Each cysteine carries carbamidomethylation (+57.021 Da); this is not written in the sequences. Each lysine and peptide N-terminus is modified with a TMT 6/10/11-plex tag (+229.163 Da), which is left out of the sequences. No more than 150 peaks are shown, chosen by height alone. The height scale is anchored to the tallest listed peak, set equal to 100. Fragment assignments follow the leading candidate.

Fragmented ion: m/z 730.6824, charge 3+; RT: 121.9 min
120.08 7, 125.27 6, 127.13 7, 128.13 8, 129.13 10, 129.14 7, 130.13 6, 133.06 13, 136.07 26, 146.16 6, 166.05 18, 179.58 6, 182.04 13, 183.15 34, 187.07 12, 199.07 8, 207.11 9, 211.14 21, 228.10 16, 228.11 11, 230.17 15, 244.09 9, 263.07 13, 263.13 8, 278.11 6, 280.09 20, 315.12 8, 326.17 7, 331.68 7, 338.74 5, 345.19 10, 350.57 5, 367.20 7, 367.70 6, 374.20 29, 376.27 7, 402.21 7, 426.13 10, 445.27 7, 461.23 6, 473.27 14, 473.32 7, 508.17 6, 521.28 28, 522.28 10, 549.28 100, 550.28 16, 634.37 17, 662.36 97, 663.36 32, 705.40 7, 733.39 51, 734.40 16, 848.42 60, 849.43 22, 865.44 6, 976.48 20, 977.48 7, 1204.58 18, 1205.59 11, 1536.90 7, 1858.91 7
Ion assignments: 166.05 y1 | 280.09 y2 | 345.19 b1 | 402.21 b2 | 549.28 b3 | 662.36 b4 | 733.39 b5 | 848.42 b6 | 976.48 b7 | 1204.58 b9 | 263.07 y2-17 | 426.13 y3-17 | 521.28 a3 | 634.37 a4 | 705.40 a5 | 183.15 internal PI-28 | 187.07 internal AD | 211.14 internal PI | 244.09 internal DQ | 263.13 internal YV | 278.11 internal YN | 315.12 internal ADQ | 326.17 internal LDP | 374.20 internal PIY | 473.27 internal PIYV | 120.08 immonium F | 136.07 immonium Y | 230.17 intact tag | 127.13 reporter | 128.13 reporter | 129.13 reporter | 129.14 reporter | 130.13 reporter | 522.28 a3 isotope | 550.28 b3 isotope | 663.36 b4 isotope | 734.40 b5 isotope | 849.43 b6 isotope | 977.48 b7 isotope | 1205.59 b9 isotope
Candidate: DGFLADQLDPIYVAYNM[+15.9949]
Est. probability: 0.99
Calculated monoisotopic mass: 2189.0554 Da
Precursor error: -13.7 ppm
Explained intensity: 83%
Bond coverage: 10 of 16
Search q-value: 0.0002
Order taken from the database: L8-D9, P10-Y15

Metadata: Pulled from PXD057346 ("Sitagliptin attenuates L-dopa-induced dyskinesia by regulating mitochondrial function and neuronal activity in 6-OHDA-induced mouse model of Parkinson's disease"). Sample from Mus musculus. Conditions of this sample: run type: fraction series; material: striatum; mixed conditions: vehicle + L-dopa and sitagliptin + L-dopa; fraction: fraction 05. Enzymatic digestion was performed using trypsin. Instrument: Orbitrap Exploris 240 (fragmentation by HCD).